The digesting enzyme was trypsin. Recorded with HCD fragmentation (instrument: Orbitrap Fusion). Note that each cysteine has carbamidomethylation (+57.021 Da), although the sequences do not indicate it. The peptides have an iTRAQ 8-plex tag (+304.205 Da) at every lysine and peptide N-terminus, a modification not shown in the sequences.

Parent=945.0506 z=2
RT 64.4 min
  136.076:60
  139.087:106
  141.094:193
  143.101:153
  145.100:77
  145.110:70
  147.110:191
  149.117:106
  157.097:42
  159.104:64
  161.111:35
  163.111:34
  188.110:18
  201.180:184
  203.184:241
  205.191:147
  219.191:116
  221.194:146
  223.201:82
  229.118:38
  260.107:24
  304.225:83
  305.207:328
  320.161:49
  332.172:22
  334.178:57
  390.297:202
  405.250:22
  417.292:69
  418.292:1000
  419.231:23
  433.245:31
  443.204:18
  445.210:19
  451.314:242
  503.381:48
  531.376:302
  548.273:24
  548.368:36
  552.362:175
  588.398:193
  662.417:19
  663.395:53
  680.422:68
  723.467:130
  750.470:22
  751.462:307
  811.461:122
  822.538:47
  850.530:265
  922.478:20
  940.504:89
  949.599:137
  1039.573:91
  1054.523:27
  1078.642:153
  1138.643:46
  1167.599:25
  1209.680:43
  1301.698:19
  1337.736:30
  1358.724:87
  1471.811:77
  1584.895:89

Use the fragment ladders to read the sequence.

Precursor at m/z 945.0506 and 2+, hence neutral mass 1888.087 Da.

y-ion series, C-terminus onward, starting at 19.018 (water plus a proton):
y1 451.314: +432.296 = K(+304.21)
y2 552.362: +101.048 = T
y3 680.422: +128.060 = Q
y4 811.461: +131.039 = M
y5 940.504: +129.043 = E
y6 1039.573: +99.069 = V
y7 1138.643: +99.070 = V
y8 1301.698: +163.055 = Y
y9 1358.724: +57.026 = G
y10 1471.811: +113.087 = L/I
End of the y ladder to MH+: 417.28 = L/I with the terminal +304.21

b series | from N-terminus | start H+ (1.007):
b1 418.292: +417.285 = L/I with the terminal +304.21
b2 531.376: +113.084 = L/I
b3 588.398: +57.022 = G
b4 751.462: +163.064 = Y
b5 850.530: +99.068 = V
b6 949.599: +99.069 = V
b7 1078.642: +129.043 = E
b8 1209.680: +131.038 = M
b9 1337.736: +128.056 = Q
Last b ion to whole peptide (MH+, less water): 533.35 = tentatively K(+304.21) + T, order unknown

So the match is IIGYVVEMQTK, and its mass works out to 1888.095 Da. Caveat: nothing in these steps tells L from I.

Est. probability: 99%
Annotation: b1 at 418.292, b4 at 751.462, b2 at 531.376, b5 at 850.530, y1 at 451.314, a1 at 390.297, b3 at 588.398, y2 at 552.362, b7 at 1078.642, b6 at 949.599, a4 at 723.467, y4 at 811.461, y6 at 1039.573, y5 at 940.504, y9 at 1358.724, y10 at 1471.811, y3 at 680.422, Y immonium at 136.076, y3-NH3 at 663.395, internal GYV at 320.161, a2 at 503.381, a5 at 822.538, y7 at 1138.643, b8 at 1209.680, internal VE at 229.118, internal IGYV at 433.245, b9 at 1337.736, internal MQ at 260.107, y3-H2O at 662.417, y8 at 1301.698